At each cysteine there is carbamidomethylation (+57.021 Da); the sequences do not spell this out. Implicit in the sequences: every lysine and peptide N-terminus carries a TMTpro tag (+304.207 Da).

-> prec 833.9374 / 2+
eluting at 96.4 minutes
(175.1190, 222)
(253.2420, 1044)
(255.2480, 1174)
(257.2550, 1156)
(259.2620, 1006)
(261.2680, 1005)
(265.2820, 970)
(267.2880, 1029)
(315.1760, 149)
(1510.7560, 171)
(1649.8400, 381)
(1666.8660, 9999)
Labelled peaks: {"y1": 175.1190, "p": 1666.8660}
Best hit: NLCMVTGGANLGR
Chance of being right: 0.60
Observed mass: 1665.860 Da

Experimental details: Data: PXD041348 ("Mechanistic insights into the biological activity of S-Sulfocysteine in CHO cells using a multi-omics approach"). The origin of the sample is Cricetulus griseus. Sample conditions: run type: fraction series; strain: CHO-K1 GS; material: cells; extract: tryptic peptides, high pH reversed-phase fraction; fraction: fraction 4. The protein sample was treated with trypsin for digestion. Recorded on timsTOF Pro.